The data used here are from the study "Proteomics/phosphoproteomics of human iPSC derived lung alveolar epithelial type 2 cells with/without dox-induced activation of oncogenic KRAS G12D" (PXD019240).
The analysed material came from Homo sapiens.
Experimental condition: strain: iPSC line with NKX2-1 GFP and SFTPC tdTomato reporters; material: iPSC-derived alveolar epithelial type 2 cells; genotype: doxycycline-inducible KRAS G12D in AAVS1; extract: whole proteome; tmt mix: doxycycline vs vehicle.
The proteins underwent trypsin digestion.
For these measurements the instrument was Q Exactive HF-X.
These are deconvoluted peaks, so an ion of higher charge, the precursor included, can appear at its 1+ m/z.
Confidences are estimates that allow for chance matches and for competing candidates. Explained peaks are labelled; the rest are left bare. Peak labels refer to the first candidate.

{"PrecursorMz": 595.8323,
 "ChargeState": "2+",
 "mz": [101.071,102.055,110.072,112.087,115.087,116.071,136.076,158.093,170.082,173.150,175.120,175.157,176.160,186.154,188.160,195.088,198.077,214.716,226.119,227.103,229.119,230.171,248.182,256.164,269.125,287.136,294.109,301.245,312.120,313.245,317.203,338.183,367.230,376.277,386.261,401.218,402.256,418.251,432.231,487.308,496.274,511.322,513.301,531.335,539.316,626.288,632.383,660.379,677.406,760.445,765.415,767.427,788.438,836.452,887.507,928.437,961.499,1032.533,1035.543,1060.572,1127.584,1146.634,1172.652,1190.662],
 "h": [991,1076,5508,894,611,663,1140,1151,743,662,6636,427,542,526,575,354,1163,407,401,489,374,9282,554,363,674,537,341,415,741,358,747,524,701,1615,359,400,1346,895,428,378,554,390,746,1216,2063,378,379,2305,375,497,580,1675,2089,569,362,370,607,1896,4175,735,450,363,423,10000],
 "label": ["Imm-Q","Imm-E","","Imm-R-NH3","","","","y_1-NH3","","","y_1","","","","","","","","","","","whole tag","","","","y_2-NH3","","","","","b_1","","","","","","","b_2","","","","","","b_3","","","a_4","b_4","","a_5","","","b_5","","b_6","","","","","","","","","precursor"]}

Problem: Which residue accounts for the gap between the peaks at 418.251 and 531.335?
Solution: Gap: 113.084 | Match: leucine or isoleucine (L/I) | Residue mass: 113.084

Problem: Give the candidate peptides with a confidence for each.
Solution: [TMT6plex]-STLEQVER
Posterior probability: 0.99

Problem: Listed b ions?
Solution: b1, b2, b3, b4, b5 and b6.

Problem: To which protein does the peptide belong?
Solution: Centrosome-associated protein CEP250 (CEP250, Q9BV73), residues 2298 to 2305.

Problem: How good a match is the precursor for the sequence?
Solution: Theoretical m/z 595.8326; mass error -0.4 ppm.